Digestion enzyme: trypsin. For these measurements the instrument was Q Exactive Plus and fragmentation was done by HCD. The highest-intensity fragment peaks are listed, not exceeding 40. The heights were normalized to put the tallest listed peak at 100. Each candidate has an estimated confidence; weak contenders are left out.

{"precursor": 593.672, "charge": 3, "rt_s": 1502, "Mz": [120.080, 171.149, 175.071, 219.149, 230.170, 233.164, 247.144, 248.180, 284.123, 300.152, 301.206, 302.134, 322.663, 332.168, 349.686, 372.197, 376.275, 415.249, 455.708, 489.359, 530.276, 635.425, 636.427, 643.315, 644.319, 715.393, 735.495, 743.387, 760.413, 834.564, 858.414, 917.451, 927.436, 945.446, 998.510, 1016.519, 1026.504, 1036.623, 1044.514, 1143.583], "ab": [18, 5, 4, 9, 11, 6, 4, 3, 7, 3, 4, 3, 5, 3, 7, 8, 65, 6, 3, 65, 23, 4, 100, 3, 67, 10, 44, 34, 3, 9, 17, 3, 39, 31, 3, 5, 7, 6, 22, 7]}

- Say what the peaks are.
  376.275 y1
489.359 y2
636.427 y3
735.495 y4
834.564 y5
1036.623 y7
301.206 b1
415.249 b2
530.276 b3
644.319 b4
743.387 b5
858.414 b6
945.446 b7
1044.514 b8
1143.583 b9
927.436 b7-H2O
1026.504 b8-H2O
715.393 a5
917.451 a7
1016.519 a8
219.149 internal VF-CO
247.144 internal VF
284.123 internal VN(deam)S-H2O
302.134 internal VN(deam)S
120.080 F immonium
230.170 whole tag

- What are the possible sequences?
  (tmt)-ANDNVN(deam)SVVFLK(tmt) [99%]

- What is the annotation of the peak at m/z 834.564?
  The annotation at m/z 834.564 is y5, which stands for the last 5 residues (VVFLK), charge 1+.

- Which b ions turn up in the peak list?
  b1, b2, b3, b4, b5, b6, b7, b8 and b9.

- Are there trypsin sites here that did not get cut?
  Zero.